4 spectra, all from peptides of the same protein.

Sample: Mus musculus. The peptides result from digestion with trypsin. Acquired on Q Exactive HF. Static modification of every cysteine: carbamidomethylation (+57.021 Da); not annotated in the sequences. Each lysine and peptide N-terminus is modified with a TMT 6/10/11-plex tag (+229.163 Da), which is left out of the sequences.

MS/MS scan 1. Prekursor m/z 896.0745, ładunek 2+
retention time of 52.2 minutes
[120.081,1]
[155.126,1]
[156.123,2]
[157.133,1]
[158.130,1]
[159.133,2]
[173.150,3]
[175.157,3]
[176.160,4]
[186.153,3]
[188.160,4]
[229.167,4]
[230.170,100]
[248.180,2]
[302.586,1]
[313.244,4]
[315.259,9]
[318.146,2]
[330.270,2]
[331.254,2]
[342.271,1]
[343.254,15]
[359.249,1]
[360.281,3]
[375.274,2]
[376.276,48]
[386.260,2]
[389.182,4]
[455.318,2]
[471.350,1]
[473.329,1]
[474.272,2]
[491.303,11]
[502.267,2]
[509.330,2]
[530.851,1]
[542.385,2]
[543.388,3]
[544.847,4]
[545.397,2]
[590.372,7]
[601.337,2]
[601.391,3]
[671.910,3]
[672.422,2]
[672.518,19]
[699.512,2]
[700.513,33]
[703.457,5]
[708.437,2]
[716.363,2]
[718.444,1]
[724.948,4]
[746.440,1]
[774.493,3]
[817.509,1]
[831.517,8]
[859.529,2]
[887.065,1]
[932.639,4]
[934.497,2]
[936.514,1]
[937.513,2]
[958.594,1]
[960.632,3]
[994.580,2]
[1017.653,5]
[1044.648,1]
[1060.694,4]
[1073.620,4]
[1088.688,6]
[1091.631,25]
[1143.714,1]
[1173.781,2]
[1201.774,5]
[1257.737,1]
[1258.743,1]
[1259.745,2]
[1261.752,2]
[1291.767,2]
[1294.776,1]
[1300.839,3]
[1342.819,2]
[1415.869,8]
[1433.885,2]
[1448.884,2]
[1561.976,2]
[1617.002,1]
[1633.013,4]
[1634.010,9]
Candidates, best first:
  LKPYGALVDK	almost certain
Fragment annotation: {"intact tag": 230.17, "a1": 315.26, "internal PYG": 318.15, "b1": 343.25, "y1-17": 359.25, "y1": 376.28, "internal PYGA": 389.18, "internal KP": 455.32, "y2-17": 474.27, "y2": 491.30, "internal PYGAL": 502.27, "b5^2": 509.33, "b6^2": 544.85, "y3": 590.37, "internal PYGALV": 601.34, "b7^2": 601.39, "a2": 672.52, "b2": 700.51, "y4": 703.46, "b9^2": 708.44, "y9^2": 724.95, "y5": 774.49, "y6": 831.52, "parent-18^2": 887.07, "a4": 932.64, "b4": 960.63, "y7": 994.58, "b5": 1017.65, "a6": 1060.69, "y8-18": 1073.62, "b6": 1088.69, "y8": 1091.63, "a7": 1173.78, "b7": 1201.77, "b8": 1300.84, "b9": 1415.87, "y9": 1448.88}

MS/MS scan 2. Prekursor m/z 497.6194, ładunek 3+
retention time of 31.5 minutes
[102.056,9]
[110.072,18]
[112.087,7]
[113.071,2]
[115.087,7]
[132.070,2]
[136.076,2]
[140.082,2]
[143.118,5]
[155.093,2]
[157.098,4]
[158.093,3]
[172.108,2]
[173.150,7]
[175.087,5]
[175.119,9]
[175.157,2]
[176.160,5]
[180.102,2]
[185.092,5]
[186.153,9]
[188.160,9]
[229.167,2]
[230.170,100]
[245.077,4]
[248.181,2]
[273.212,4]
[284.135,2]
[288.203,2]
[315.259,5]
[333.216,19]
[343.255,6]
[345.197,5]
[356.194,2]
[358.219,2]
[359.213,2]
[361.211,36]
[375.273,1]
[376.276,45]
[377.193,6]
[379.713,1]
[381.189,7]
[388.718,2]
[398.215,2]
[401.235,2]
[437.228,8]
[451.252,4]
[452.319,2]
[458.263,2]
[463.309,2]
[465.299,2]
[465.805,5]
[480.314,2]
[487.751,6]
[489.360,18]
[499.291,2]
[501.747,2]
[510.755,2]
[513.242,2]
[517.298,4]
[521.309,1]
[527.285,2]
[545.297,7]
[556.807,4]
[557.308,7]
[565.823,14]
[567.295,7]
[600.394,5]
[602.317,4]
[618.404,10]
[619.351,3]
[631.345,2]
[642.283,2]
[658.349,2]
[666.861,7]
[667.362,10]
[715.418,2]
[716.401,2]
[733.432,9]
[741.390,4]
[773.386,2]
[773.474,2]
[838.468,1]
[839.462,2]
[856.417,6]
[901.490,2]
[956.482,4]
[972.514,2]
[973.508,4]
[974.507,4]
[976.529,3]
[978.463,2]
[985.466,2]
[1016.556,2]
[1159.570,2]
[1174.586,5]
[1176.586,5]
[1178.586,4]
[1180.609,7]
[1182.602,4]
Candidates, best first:
  MPSGRDELK	almost certain
Fragment annotation: {"E immonium": 102.06, "R-17 immonium": 112.09, "intact tag": 230.17, "a1": 333.22, "y7^3": 345.20, "b1": 361.21, "y1": 376.28, "b5^2": 379.71, "internal PSGR": 398.22, "b6^2": 437.23, "b2": 458.26, "y2": 489.36, "b7^2": 501.75, "internal PSGRD": 513.24, "y7^2": 517.30, "b3-18": 527.29, "b3": 545.30, "y8-17^2": 557.31, "y8^2": 565.82, "y3-18": 600.39, "b4": 602.32, "y3": 618.40, "internal PSGRDE": 642.28, "y4-18": 715.42, "y4-17": 716.40, "y4": 733.43, "b5-17": 741.39, "b6-17": 856.42, "b7-17": 985.47, "y7-17": 1016.56}

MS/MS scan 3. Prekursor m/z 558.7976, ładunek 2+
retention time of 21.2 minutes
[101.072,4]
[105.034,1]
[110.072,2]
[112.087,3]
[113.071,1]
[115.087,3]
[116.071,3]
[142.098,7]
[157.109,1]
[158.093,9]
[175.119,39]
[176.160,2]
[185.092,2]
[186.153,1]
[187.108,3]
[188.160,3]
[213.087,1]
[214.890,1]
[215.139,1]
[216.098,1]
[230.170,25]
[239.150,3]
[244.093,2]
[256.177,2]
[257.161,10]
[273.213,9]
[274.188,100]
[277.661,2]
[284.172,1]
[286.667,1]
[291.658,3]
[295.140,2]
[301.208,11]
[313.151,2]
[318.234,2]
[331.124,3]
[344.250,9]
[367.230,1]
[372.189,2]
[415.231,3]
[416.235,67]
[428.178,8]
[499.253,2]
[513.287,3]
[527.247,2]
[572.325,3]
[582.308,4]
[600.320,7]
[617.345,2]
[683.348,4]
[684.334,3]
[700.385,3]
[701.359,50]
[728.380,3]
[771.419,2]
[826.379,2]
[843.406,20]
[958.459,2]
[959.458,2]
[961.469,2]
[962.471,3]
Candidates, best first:
  ADPSQDVR	almost certain
Fragment annotation: {"Q immonium": 101.07, "R-17 immonium": 112.09, "y1-18": 157.11, "y1-17": 158.09, "y1": 175.12, "internal PS": 185.09, "internal DP": 213.09, "internal SQ": 216.10, "intact tag": 230.17, "internal QD": 244.09, "y2-18": 256.18, "y2-17": 257.16, "a1": 273.21, "y2": 274.19, "internal PSQ-18": 295.14, "b1": 301.21, "internal PSQ": 313.15, "internal SQD": 331.12, "y3-17": 372.19, "b2": 416.24, "internal DPSQ": 428.18, "b3": 513.29, "internal PSQDV": 527.25, "a4": 572.33, "b4-18": 582.31, "b4": 600.32, "y6-18": 683.35, "y6-17": 684.33, "a5": 700.39, "y6": 701.36, "b5": 728.38, "b6-17": 826.38, "b6": 843.41}

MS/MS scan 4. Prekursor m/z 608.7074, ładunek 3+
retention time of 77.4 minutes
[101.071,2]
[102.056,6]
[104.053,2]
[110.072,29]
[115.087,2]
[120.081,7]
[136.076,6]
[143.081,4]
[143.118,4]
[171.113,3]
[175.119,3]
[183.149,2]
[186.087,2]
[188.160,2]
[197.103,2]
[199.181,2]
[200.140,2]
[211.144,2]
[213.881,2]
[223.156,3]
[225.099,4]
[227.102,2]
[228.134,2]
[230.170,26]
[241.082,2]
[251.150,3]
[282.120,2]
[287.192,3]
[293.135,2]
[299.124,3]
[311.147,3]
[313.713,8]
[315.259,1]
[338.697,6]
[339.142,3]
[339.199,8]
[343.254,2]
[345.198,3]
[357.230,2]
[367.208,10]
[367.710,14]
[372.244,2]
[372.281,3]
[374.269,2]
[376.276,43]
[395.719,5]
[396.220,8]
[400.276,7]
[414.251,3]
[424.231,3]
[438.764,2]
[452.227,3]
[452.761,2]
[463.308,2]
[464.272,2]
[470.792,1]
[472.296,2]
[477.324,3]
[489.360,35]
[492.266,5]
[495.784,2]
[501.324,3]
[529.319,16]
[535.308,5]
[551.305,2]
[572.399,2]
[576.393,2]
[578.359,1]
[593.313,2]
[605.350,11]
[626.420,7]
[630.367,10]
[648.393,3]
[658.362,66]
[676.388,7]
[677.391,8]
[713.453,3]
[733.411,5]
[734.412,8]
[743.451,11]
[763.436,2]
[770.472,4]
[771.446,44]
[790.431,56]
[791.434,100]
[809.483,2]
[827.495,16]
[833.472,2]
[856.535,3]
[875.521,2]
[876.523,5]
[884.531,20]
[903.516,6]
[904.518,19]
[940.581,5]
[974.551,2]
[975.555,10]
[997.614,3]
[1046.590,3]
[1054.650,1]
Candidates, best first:
  GLEELLIGGSHLK	almost certain
Fragment annotation: {"E immonium": 102.06, "H immonium": 110.07, "internal IG-28": 143.12, "internal IG": 171.11, "internal SH-28": 197.10, "internal HL-28": 223.16, "internal SH": 225.10, "internal IGG": 228.13, "intact tag": 230.17, "internal HL": 251.15, "internal GSH": 282.12, "b1": 287.19, "y3^2": 313.71, "internal GGSH": 339.14, "y4^2": 357.23, "a2": 372.28, "y1": 376.28, "b2": 400.28, "y6^2": 414.25, "y7^2": 470.79, "y2": 489.36, "a3": 501.32, "b3": 529.32, "y3": 626.42, "a4": 630.37, "y10^2": 648.39, "b4": 658.36, "y4": 713.45, "a5": 743.45, "y5": 770.47, "b5": 771.45, "y6-18": 809.48, "y6": 827.50, "a6": 856.54, "b6": 884.53, "y7": 940.58, "b7": 997.61}

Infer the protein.
Collagen alpha-1(VI) chain (Col6a1, Q04857).

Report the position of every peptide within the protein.
LKPYGALVDK (51-60), MPSGRDELK (105-113), GLEELLIGGSHLK (135-147), ADPSQDVR (862-869).

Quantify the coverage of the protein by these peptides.
Covered: 40 of 1025 residues = 4%.